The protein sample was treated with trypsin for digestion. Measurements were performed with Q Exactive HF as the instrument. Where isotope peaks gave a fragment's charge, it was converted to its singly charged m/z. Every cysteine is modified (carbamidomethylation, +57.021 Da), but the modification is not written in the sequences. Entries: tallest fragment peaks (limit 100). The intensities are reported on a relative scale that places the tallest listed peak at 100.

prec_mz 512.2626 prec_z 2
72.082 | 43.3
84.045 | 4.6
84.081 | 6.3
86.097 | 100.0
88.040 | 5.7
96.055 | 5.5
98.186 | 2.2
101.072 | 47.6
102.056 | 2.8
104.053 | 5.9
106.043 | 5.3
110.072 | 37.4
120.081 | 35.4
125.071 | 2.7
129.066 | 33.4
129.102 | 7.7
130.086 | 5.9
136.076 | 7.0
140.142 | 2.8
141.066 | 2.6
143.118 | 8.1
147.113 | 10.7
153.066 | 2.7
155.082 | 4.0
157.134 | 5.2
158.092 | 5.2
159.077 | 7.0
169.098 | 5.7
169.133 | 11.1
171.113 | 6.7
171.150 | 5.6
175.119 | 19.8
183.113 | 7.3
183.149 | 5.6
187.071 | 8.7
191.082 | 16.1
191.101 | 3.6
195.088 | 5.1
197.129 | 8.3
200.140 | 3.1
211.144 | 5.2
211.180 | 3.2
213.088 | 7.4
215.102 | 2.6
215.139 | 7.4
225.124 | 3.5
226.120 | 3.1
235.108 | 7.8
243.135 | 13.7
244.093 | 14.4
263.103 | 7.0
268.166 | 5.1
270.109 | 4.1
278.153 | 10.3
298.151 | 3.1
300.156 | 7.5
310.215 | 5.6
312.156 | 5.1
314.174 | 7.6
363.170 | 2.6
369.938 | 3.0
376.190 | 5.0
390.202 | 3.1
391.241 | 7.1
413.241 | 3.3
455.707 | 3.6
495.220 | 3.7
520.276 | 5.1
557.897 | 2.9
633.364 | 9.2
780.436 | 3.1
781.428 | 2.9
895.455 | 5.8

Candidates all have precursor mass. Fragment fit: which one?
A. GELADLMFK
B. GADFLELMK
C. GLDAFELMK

B; GADFLELMK. Ion types: b and y; matched: 3 for A, 9 for B and 5 for C.

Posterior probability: 0.99
Peak labels:
84.045 → imm E-H2O
84.081 → imm K-NH3
86.097 → imm L/I
88.040 → imm D
101.072 → a2
102.056 → imm E
104.053 → imm M
120.081 → imm F
129.066 → b2
129.102 → y1-H2O
130.086 → y1-NH3
147.113 → y1
159.077 → int. AD-CO
187.071 → int. AD
215.139 → int. LE-CO
225.124 → int. LE-H2O
235.108 → int. DF-CO
243.135 → int. LE
244.093 → b3
263.103 → int. DF
278.153 → y2
390.202 → int. FLE
391.241 → y3
520.276 → y4
633.364 → y5
780.436 → y6
895.455 → y7